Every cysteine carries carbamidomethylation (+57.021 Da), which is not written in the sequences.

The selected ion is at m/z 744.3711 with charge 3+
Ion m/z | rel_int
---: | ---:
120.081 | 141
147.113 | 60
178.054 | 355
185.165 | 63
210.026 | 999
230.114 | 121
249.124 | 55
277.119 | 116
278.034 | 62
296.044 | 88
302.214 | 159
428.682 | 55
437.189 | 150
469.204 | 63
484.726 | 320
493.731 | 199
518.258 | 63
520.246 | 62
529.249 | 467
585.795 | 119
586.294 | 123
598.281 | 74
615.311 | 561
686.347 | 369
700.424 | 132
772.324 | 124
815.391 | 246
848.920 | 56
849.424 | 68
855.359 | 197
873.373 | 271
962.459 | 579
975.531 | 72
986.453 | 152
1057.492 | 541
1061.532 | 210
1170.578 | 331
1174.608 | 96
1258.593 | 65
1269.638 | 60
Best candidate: RAEDNADTLALVFEAPNQEK
Match confidence: 0.99
Other possibilities: nothing close
Elemental formula: C95H151N27O35
Monoisotopic mass: 2230.0866 Da
Matched intensity: 73%
Backbone bonds with an ion: 11 of 19
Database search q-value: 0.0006
Source protein: Proliferating cell nuclear antigen (PCNA, P12004)
Protein's organism: Homo sapiens
Observed mass: 2230.091 Da
Cleavage: one end was not made by the enzyme
Order not shown by the fragments: R1-D7, N17-E19
Annotated peaks:
147.113,y1
518.258,y4
615.311,y5
686.347,y6
815.391,y7
962.459,y8
1061.532,y9
1174.608,y10
772.324,b7
873.373,b8
437.189,b8++
986.453,b9
493.731,b9++
1057.492,b10
529.249,b10++
1170.578,b11
585.795,b11++
1269.638,b12
598.281,y5-NH3
855.359,b8-H2O
484.726,b9-H2O++
520.246,b10-H2O++
848.920,b16-NH3++
249.124,internal FE-CO
277.119,internal FE
469.204,internal PNQE
120.081,imm F
586.294,b11++ isotope
849.424,b16-NH3++ isotope

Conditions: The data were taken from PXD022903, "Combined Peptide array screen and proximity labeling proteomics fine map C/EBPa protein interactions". Source organism: Homo sapiens. The sample: strain: NB4; material: cells; extract: neutravidin pulldown of biotinylated proteins; method: BioID, label-free DDA, Q Exactive HF-X. Cleaved with trypsin. Peptides were fragmented with HCD.